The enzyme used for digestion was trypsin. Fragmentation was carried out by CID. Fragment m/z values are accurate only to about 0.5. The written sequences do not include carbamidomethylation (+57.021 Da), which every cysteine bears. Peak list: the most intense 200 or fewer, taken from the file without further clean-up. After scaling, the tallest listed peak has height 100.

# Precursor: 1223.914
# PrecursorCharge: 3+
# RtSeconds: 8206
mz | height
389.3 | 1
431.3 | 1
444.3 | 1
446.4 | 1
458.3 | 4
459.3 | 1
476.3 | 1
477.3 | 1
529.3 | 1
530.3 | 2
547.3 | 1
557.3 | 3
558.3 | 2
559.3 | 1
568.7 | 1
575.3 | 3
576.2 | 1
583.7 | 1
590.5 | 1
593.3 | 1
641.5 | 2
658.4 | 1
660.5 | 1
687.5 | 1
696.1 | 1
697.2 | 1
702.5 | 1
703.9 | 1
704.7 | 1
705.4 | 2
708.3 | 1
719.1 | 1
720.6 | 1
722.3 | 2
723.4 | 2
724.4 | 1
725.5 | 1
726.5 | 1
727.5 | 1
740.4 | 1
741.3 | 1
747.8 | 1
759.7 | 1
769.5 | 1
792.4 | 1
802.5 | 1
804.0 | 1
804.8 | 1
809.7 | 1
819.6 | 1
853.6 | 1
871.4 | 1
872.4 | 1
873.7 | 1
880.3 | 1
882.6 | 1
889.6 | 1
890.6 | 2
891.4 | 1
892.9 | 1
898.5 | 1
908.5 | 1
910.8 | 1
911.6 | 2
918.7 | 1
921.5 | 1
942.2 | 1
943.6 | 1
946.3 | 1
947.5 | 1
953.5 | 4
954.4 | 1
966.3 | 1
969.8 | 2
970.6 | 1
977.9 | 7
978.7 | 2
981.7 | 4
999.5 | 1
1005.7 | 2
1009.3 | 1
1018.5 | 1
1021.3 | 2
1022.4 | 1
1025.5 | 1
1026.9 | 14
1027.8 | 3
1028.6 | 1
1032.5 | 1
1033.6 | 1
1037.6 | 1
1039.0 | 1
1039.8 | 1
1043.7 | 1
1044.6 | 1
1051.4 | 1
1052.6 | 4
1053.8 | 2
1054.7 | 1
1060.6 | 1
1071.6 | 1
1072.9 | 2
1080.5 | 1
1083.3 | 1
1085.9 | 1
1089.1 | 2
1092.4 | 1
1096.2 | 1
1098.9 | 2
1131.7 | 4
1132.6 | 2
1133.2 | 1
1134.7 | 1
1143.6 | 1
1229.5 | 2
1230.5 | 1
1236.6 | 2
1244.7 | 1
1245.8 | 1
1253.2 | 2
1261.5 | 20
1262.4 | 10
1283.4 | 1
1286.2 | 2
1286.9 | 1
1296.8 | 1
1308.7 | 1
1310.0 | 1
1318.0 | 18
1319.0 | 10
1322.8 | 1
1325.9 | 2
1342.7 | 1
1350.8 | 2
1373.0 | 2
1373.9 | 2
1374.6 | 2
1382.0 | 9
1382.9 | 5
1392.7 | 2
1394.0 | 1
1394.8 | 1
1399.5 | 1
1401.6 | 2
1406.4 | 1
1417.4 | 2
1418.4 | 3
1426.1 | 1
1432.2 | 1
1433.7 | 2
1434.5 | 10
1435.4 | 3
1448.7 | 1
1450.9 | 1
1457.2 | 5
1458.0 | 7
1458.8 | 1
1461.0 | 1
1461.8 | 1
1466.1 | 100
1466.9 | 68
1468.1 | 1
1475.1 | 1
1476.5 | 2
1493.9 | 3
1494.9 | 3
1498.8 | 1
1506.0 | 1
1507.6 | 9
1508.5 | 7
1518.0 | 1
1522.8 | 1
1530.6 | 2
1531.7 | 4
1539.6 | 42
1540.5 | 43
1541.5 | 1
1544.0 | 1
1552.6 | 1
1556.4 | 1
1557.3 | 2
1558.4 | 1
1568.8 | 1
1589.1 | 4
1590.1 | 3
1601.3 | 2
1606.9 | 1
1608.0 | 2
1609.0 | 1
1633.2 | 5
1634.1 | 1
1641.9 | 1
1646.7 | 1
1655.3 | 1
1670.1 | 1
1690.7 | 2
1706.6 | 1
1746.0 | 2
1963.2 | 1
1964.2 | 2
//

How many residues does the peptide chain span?
Residues: 32.

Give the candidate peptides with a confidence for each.
1. EYNSVM(ox)PAQILSDEDAANVLTYIYSM(ox)WGNSKK, confident

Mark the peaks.
| m/z | ion |
|---|---|
| 458.3 | y4-H2O |
| 459.3 | y4-H2O M+1 |
| 722.3 | b6-H2O |
| 953.5 | y8 |
| 954.4 | y8 M+1 |
| 981.7 | y17^2+ |
| 1026.9 | y27^3+ |
| 1229.5 | y10 |
| 1230.5 | y10 M+1 |
| 1261.5 | y22^2+ |
| 1318.0 | y23^2+ |
| 1374.6 | y11-H2O |
| 1382.0 | y24^2+ |
| 1392.7 | y11 |
| 1466.1 | y26^2+ |
| 1493.9 | y12 |
| 1494.9 | y12 M+1 |
| 1539.6 | y27^2+ |